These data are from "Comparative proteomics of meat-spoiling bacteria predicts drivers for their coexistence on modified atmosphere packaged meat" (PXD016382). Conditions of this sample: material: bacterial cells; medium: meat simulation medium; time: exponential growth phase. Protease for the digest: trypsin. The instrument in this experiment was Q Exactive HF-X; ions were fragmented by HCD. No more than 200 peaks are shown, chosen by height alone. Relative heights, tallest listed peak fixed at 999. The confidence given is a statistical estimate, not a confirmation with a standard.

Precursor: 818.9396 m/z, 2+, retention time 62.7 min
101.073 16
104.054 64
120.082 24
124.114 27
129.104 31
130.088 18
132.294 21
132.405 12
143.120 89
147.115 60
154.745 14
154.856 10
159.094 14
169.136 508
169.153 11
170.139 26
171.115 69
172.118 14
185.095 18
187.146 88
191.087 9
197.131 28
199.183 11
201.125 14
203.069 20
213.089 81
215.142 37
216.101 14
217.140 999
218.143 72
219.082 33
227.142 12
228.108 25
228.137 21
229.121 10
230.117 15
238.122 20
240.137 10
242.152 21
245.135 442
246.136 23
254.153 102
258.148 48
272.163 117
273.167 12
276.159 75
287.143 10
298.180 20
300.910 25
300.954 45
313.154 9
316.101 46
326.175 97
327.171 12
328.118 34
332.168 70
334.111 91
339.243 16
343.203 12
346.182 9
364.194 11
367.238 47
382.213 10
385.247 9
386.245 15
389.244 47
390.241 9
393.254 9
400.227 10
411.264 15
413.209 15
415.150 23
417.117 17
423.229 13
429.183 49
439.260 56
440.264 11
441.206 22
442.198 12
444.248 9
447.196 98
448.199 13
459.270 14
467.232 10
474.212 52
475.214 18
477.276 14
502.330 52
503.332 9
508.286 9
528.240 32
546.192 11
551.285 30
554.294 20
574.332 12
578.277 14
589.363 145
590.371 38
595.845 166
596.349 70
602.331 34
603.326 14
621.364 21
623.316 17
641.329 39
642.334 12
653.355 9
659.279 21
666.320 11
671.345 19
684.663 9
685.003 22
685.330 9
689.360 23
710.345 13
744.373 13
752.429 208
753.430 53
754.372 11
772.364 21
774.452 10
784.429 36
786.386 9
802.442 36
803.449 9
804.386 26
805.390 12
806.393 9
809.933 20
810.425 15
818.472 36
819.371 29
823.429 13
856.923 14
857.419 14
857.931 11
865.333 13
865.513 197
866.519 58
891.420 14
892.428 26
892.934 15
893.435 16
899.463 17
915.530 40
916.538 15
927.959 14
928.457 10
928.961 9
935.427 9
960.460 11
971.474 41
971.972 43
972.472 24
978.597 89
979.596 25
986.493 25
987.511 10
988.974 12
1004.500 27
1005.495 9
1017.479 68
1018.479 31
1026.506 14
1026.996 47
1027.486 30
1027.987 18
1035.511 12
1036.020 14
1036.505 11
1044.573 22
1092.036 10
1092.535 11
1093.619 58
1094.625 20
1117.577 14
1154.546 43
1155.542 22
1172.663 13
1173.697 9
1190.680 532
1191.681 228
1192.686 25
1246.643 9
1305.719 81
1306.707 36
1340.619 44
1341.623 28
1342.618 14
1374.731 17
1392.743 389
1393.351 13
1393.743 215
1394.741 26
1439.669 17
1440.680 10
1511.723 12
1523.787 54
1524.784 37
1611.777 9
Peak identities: 104.054 imm. M; 129.104 y1-H2O; 130.088 y1-NH3; 147.115 y1; 185.095 internal DP-CO; 191.087 internal MS-CO; 201.125 internal SL; 203.069 internal SD; 213.089 internal DP; 217.140 a2; 218.143 a2 M+1; 219.082 internal MS; 229.121 internal DI; 245.135 b2; 246.136 b2 M+1; 258.148 y2-H2O; 276.159 y2; 316.101 internal MSD-H2O; 326.175 internal PDI; 328.118 internal DPD; 332.168 b3; 334.111 internal MSD; 346.182 internal LYS-H2O; 364.194 internal LYS; 389.244 y3; 390.241 internal ILY; 415.150 internal SDPD; 429.183 b4-H2O; 439.260 internal PDIL; 440.264 internal PDIL M+1; 441.206 internal DPDI; 447.196 b4; 448.199 b4 M+1; 477.276 internal ILYS; 502.330 y4; 503.332 y4 M+1; 589.363 y5; 590.371 y5 M+1; 595.845 y10 2+; 596.349 y10 2+ M+1; 653.355 y11 2+; 659.279 b6; 689.360 internal PDILYS; 744.373 a7; 752.429 y6; 753.430 y6 M+1; 772.364 b7; 809.933 parent-H2O 2+; 865.513 y7; 866.519 y7 M+1; 978.597 y8; 979.596 y8 M+1; 1093.619 y9; 1094.625 y9 M+1; 1172.663 y10-H2O; 1190.680 y10; 1191.681 y10 M+1; 1192.686 y10 M+2; 1305.719 y11; 1374.731 y12-H2O; 1392.743 y12; 1393.743 y12 M+1; 1394.741 y12 M+2; 1523.787 y13; 1524.784 y13 M+1
Interpretation: IMSDPDILYSLIEK
ID confidence: 0.99
Monoisotopic mass: 1635.8430 Da
Error: +13.2 ppm
Bonds covered: 13 of 13
Organism: Leuconostoc gasicomitatum
Precursor neutral mass: 1635.865 Da
Order taken from the database: none